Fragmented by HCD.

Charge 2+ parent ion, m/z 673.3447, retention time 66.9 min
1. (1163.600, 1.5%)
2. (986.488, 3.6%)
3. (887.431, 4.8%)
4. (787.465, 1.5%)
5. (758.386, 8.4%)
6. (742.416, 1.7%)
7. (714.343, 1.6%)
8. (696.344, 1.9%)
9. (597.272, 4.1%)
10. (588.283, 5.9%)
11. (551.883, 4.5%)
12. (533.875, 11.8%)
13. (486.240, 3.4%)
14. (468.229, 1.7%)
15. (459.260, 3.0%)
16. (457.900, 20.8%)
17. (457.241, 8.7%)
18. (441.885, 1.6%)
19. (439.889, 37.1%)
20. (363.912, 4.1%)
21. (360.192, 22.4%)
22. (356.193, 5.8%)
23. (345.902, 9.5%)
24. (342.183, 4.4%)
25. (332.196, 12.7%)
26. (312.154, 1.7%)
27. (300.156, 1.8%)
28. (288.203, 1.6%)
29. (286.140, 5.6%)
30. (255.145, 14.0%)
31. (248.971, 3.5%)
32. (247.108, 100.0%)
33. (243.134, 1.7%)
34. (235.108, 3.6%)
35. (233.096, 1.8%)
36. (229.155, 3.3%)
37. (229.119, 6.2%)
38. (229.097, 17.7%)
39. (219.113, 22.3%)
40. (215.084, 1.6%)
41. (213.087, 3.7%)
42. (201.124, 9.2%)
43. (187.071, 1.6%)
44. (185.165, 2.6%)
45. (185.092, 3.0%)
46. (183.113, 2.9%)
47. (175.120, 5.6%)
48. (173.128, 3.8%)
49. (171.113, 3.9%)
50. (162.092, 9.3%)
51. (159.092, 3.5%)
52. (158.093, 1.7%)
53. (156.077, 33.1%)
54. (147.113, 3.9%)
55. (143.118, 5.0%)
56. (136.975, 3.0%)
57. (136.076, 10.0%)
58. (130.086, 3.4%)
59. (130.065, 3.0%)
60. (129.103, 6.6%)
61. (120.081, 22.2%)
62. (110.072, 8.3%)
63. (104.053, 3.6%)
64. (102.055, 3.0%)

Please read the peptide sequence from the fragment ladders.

The precursor at m/z 673.3447 with charge 2+ has a neutral mass of 1344.675 Da.

y ions, from the C-terminus, starting at water plus a proton (19.018):
y1 156.077: +137.059 = H
y2 255.145: +99.068 = V
y3 356.193: +101.048 = T
y4 457.241: +101.048 = T
y5 588.283: +131.042 = M
y7 758.386: +170.103 = a gap (could be A + V, or G + L/I, in either order)
y8 887.431: +129.045 = E
Remaining mass between the last y ion and MH+: 458.25 = an unresolved gap

b series from the N-terminal end, starting value H+ (1.007):
b2 247.108: +246.101 = a gap (could be M(+15.99) + V, in either order)
b3 360.192: +113.084 = L/I
b4 459.260: +99.068 = V

What the steps support is <gap 246.101>LVE<gap 170.103>MTTVH; they leave the rest open. I and L are not distinguished.

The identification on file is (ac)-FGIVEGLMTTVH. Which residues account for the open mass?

(ac)-FG accounts for the 246.101 gap (calc. 246.100).
GL accounts for the 170.103 gap (calc. 170.106).
The peptide's calculated mass is 1344.675 Da.

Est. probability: 99%
Peak identities: 102.055 Imm-E, 104.053 Imm-M, 110.072 Imm-H, 120.081 Imm-F, 143.118 int(GI-CO), 156.077 y1, 162.092 a1, 171.113 int(GI), 173.128 int(TV-CO), 183.113 int(TV-H2O), 187.071 int(EG), 201.124 int(TV), 215.084 int(MT-H2O), 219.113 a2, 229.097 b2-H2O, 229.119 int(VE), 233.096 int(MT), 247.108 b2, 255.145 y2, 286.140 int(VEG), 300.156 int(EGL), 332.196 a3, 342.183 b3-H2O, 356.193 y3, 360.192 b3, 457.241 y4, 459.260 b4, 588.283 y5, 758.386 y7, 887.431 y8